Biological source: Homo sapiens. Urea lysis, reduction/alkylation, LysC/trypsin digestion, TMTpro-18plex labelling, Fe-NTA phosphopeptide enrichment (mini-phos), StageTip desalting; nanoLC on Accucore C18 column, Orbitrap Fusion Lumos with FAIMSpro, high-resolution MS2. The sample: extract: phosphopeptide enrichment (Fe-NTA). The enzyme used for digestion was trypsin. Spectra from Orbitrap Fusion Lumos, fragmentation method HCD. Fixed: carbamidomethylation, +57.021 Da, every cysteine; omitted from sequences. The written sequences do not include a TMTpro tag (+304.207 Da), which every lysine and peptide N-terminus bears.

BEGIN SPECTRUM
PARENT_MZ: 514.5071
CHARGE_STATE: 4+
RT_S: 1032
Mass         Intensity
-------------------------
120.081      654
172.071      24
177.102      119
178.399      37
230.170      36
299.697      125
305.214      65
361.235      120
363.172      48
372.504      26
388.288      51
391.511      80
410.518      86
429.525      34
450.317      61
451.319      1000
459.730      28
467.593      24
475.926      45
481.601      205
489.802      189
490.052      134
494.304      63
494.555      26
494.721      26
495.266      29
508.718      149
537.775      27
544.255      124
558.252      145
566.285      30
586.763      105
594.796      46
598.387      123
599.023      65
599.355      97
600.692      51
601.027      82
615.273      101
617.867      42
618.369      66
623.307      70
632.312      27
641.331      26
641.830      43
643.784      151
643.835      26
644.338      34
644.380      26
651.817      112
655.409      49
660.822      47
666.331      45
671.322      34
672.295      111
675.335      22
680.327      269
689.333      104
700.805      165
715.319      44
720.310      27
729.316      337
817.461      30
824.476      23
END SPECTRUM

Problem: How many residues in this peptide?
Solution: It contains 14 residues.

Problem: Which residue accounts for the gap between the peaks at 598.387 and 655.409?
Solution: A residue mass of 57.021, that of glycine (G), matches the observed gap of 57.022.

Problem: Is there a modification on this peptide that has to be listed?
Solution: Yes, modified as follows: phosphorylation on S3.

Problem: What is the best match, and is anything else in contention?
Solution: RNS(ph)CNVGGGGGGFK - almost certain

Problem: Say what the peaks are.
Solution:
120.081 imm F
172.071 internal-GGG
299.697 y2^2
305.214 tag ion
363.172 b3-17^2
451.319 y1
459.730 b5-98^2
508.718 b5^2
537.775 b7-98^2
558.252 b6^2
566.285 b8-98^2
586.763 b7^2
594.796 b9-98^2
598.387 y2
615.273 b8^2
623.307 b10-98^2
643.784 b9^2
644.380 b3-98
651.817 b11-98^2
655.409 y3
672.295 b10^2
680.327 b12-98^2
700.805 b11^2
720.310 b12-18^2
729.316 b12^2